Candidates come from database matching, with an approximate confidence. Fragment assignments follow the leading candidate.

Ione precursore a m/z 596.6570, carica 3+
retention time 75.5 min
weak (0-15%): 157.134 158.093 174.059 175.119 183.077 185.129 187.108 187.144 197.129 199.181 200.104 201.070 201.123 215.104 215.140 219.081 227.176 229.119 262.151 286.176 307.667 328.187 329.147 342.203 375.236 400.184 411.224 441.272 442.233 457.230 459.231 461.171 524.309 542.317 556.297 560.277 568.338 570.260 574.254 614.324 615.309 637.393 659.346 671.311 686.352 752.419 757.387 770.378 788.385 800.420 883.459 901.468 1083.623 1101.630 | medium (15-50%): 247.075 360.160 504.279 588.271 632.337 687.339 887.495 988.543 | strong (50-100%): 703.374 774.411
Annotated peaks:
y1	175.119
y2	262.151
y3	375.236
y4	504.279
y5	632.337
y6	703.374
y7	774.411
y8	887.495
y9	988.543
y10	1101.630
b2	247.075
b3	360.160
b5	588.271
b6	687.339
b7	800.420
b8	901.468
y1-NH3	158.093
y5-H2O	614.324
y5-NH3	615.309
y5-H2O^2	307.667
y6-NH3	686.352
y7-NH3	757.387
y10-H2O	1083.623
y10-H2O^2	542.317
b5-H2O	570.260
b8-H2O	883.459
a2	219.081
a5	560.277
a6	659.346
int LA-CO	157.134
int LA	185.129
int DV-CO	187.108
int LT-CO	187.144
int LT-H2O	197.129
int IL-CO	199.181
int AQ	200.104
int LS	201.123
int DV	215.104
int LT	215.140
int IL	227.176
int DI	229.119
int TLA	286.176
int LDV	328.187
int AQE	329.147
int DIL	342.203
int AAQE	400.184
int ILDV	441.272
int AQEL	442.233
int DILD	457.230
Ranked matches:
- MDILDVLTLAAQELSR (prob. 99%)
Modified residues: none; Elemental formula: C77H134N20O26S; Theoretical neutral mass: 1786.9499 Da; Precursor mass error: -0.4 ppm; Share of listed intensity explained: 90%; Cleavages seen: 13 of 15; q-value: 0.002; Neutral mass: 1786.949 Da; Order not fixed by the main ion series: M1-D2, L4-D5

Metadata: The sample under study is from Homo sapiens. The proteins underwent trypsin digestion. Spectra were recorded on Orbitrap Exploris 480 using HCD fragmentation.